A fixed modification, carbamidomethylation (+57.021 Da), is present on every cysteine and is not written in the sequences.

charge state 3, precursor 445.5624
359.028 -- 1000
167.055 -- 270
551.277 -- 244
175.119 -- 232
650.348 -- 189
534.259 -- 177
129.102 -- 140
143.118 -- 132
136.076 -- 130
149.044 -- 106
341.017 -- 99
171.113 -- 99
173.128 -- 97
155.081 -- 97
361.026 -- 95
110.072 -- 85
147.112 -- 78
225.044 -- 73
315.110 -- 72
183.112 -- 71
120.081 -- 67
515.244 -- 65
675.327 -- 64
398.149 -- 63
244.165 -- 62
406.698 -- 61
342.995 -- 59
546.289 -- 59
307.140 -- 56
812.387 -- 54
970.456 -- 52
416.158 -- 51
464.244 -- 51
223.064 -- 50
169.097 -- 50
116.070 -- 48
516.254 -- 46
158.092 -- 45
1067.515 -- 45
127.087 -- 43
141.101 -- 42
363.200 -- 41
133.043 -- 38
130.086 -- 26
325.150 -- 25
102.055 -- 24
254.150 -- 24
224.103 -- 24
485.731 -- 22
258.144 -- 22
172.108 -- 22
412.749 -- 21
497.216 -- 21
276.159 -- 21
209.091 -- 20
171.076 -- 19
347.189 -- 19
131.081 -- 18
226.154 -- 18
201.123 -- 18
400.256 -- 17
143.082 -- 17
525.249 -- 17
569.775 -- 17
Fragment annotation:
y1 +R: 175.12
y3 +ST: 363.20
y4 +T: 464.24
y5 +S: 551.28
y6 +V: 650.35
y10: 1067.52
y10++: 534.26
b2 +VA: 171.11
y1-NH3: 158.09
y10-H2O++: 525.25
a2: 143.12
PGC internal: 315.11
PGCT internal: 416.16
C(cam) immonium: 133.04
Putative IDs:
1. VAPGCTVVSTSTR: very strong, 99%
Elemental formula: C54H95N17O20S
Calculated monoisotopic mass: 1333.6660 Da
Matched intensity: 28%
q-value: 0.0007
Protein match: Aconitate hydratase B (PHATRDRAFT_26290, B7FUR4)
Position in protein: 892-904
Organism: Phaeodactylum tricornutum
Observed mass: 1333.665 Da

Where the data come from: The sample derives from Phaeodactylum tricornutum. The proteins underwent trypsin digestion. Mass spectrometer: Q Exactive HF. Fragmentation method: HCD.